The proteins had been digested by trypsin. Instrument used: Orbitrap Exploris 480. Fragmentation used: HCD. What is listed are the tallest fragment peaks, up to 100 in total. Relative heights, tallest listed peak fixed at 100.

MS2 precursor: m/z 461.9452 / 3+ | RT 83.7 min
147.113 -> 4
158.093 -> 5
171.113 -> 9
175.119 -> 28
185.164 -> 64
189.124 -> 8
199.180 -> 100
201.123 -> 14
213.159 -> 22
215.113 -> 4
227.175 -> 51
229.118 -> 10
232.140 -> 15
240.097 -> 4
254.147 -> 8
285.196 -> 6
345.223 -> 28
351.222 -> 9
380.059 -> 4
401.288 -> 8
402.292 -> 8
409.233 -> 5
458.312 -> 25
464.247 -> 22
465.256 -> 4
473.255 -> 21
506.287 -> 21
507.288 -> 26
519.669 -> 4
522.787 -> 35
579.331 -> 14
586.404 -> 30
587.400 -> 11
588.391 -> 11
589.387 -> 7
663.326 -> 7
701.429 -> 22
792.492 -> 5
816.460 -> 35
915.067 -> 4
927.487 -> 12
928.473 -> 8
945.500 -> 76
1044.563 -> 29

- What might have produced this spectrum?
  ILLVEDDKLIGR (high, 99%)

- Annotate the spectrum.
  175.119 -> y1; 232.140 -> y2; 345.223 -> y3; 458.312 -> y4; 586.404 -> y5; 701.429 -> y6; 351.222 -> y6²⁺; 816.460 -> y7; 945.500 -> y8; 473.255 -> y8²⁺; 1044.563 -> y9; 522.787 -> y9²⁺; 579.331 -> y10²⁺; 227.175 -> b2; 158.093 -> y1-NH3; 215.113 -> y2-NH3; 285.196 -> y5-NH3²⁺; 927.487 -> y8-H2O; 928.473 -> y8-NH3; 464.247 -> y8-H2O²⁺; 199.180 -> a2; 171.113 -> internal IG; 185.164 -> internal LV-CO; 201.123 -> internal VE-CO; 213.159 -> internal LV; 229.118 -> internal VE

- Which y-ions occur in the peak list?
  y1, y2, y3, y4, y5, y6, y7, y8, y9 and y10.

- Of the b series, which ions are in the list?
  b2.

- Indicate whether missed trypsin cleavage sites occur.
  missed=1; after K8.